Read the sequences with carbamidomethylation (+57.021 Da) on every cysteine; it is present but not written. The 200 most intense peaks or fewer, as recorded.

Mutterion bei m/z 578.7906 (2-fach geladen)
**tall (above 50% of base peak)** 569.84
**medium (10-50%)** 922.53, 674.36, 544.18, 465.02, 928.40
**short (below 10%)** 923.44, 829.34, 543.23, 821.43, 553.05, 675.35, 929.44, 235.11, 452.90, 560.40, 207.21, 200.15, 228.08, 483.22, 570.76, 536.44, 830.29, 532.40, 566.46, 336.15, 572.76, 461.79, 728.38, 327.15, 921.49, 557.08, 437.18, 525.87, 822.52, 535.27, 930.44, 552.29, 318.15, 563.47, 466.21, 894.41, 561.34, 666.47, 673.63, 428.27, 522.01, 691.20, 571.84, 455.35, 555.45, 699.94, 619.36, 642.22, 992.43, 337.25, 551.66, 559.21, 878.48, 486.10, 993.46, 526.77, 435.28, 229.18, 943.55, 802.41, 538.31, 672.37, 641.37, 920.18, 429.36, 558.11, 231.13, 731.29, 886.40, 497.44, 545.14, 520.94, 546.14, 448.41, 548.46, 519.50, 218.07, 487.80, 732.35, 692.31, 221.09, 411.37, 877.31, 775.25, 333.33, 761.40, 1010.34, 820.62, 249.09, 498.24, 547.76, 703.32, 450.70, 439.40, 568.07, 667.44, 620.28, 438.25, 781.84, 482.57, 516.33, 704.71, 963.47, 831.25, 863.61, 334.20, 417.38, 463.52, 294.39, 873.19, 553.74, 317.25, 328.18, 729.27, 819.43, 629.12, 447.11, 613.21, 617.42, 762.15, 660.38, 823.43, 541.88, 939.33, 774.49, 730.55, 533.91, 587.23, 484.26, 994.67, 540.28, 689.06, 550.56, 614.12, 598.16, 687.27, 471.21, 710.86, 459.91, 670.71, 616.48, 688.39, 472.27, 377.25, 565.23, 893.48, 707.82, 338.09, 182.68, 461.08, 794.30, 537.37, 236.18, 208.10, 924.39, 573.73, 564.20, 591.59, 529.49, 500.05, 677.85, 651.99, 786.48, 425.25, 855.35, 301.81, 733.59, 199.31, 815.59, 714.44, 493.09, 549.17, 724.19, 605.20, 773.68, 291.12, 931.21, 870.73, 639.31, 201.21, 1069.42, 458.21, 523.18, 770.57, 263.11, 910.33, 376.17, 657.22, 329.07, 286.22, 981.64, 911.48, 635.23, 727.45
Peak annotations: 235.11 b2, 318.15 b3-H2O, 336.15 b3, 483.22 b4, 674.36 y6, 821.43 y7, 992.43 b9-H2O
Sequence: YATFPEMVAK
Certainty: 90%
Not ruled out: nothing close
Modified residues: none; Theoretical neutral mass: 1155.5634 Da; Error: +2.8 ppm; Bonds covered: 3 of 9; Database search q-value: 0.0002

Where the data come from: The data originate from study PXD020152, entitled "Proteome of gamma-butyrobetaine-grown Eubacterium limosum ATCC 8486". Species: Eubacterium limosum. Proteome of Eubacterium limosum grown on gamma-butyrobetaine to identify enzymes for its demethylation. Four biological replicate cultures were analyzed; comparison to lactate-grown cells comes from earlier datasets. Sample details: strain: ATCC 8486; genome: CP019962.1; material: cells; treatment: gamma-butyrobetaine as growth substrate; dose: 50 mM; medium: defined anaerobic low salt medium. The enzyme used for digestion was trypsin. The data come from Orbitrap Fusion.